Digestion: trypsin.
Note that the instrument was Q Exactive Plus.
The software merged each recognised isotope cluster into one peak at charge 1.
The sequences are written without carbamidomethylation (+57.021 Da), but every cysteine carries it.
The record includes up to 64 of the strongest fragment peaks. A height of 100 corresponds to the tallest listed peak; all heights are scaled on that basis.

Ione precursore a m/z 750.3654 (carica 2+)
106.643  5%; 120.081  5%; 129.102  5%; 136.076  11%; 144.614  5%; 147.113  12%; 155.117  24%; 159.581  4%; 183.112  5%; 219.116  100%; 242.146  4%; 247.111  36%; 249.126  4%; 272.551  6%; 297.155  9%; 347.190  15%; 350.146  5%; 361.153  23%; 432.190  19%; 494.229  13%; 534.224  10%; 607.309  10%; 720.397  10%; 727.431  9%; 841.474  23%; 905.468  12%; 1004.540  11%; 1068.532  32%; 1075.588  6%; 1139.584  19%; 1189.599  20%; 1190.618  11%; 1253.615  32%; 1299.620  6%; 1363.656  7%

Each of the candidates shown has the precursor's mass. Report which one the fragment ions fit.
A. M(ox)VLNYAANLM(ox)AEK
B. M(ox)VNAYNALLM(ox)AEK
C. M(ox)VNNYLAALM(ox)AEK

M(ox)VNAYNALLM(ox)AEK, candidate B. b and y ions matched: 6 for A, 12 for B and 8 for C.

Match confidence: high
Identified fragments: 147.113 [y1]; 347.190 [y3]; 494.229 [y4]; 607.309 [y5]; 720.397 [y6]; 905.468 [y8]; 1068.532 [y9]; 1139.584 [y10]; 1253.615 [y11]; 247.111 [b2]; 361.153 [b3]; 432.190 [b4]; 129.102 [y1-H2O]; 727.431 [y7-CH4SO]; 841.474 [y8-CH4SO]; 1004.540 [y9-CH4SO]; 183.112 [b2-CH4SO]; 297.155 [b3-CH4SO]; 219.116 [a2]; 136.076 [Imm-Y]